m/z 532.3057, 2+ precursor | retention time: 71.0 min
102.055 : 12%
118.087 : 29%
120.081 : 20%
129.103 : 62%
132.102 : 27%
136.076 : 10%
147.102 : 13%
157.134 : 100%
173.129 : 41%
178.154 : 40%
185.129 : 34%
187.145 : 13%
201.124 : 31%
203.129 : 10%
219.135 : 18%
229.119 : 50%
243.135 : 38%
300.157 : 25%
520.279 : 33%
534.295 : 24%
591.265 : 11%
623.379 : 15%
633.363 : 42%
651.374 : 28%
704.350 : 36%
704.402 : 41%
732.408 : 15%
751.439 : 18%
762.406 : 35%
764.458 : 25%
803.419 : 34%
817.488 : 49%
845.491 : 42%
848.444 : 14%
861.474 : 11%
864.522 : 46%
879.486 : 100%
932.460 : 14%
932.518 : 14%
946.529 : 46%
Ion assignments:
118.09,y1 +V
651.37,y5
764.46,y6 +I
879.49,y7 +D
185.13,b2 +AL
300.16,b3 +D
704.40,b6 +IKY
817.49,b7 +I
946.53,b8 +E
229.12,y2-H2O
633.36,y5-H2O
861.47,y7-H2O
157.13,a2
243.14,internal IE
520.28,internal DIKY
534.30,internal KYIE
102.06,immonium E
136.08,immonium Y
Assignment: ALDIKYIEV [99%]
Monoisotopic mass: 1062.5961 Da
Precursor error: +0.7 ppm
Matched intensity: 55%
Backbone bonds with an ion: 6 of 8
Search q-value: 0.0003
Source protein: Tensin-4 (TNS4, Q8IZW8)
Species: Homo sapiens
Precursor neutral mass: 1062.597 Da
Residues the ladder does not order: A1-L2, K5-Y6
Probable second peptide in the scan: KMAEMLVEL/2 at m/z 532.28, with y1 132.10, b5 591.27, b6 704.35, b7 803.42, b8 932.46

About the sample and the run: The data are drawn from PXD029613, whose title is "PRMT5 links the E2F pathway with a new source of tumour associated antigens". Origin (species): Homo sapiens. The peptides were not produced by a protease digestion step. These spectra were measured on Orbitrap Fusion Lumos.